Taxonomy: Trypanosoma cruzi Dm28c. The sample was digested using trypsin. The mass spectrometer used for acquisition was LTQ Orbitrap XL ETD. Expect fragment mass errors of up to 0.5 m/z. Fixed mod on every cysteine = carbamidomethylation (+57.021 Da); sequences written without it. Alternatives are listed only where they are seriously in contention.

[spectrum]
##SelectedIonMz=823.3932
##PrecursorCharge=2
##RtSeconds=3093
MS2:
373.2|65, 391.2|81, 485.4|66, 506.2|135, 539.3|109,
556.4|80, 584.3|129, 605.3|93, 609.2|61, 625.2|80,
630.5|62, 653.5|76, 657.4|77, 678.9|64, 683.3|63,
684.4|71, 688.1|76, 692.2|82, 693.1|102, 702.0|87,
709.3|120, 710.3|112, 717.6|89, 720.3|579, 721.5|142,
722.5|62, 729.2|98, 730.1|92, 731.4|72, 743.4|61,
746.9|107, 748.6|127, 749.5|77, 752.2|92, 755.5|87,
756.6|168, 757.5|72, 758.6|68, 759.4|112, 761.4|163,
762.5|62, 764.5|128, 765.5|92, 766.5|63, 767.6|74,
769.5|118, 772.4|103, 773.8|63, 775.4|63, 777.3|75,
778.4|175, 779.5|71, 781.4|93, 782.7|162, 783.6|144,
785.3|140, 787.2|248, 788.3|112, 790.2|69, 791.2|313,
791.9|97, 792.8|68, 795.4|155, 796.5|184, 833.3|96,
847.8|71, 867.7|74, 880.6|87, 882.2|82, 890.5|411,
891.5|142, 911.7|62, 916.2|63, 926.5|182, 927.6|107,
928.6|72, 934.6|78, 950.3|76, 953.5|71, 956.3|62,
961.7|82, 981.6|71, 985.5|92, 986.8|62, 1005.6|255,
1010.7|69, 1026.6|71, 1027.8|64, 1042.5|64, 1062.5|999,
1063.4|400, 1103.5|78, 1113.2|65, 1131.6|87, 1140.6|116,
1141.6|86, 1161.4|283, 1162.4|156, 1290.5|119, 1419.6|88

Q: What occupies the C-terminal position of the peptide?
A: Lysine [K].

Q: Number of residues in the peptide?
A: The peptide is 15 residues long.

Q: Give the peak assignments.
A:
391.2 y(3) +DEK
506.2 y(4) +D
605.3 y(5) +V
720.3 y(6) +D
833.3 y(7) +I
890.5 y(8) +G
1062.5 y(10) +GD
1290.5 y(12) +EV
1419.6 y(13) +E
485.4 b(4)
584.3 b(5) +V
926.5 b(9)
1140.6 b(11) +DV
373.2 y(3)-H2O
795.4 b(8)-H2O
556.4 a(5)
891.5 y(8) isotope
927.6 b(9) isotope
1063.4 y(10) isotope
1141.6 b(11) isotope

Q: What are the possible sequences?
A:
  LLEEVGDGIDVDDEK [very strong]

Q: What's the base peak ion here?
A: m/z 1062.5 is y(10): the last 10 residues (GDGIDVDDEK), charge 1+.

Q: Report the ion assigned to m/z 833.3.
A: m/z 833.3 represents y(7), namely the last 7 residues (IDVDDEK), charge 1+.

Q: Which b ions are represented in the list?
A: b4, b5, b9 and b11.

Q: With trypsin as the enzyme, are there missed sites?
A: Zero missed sites.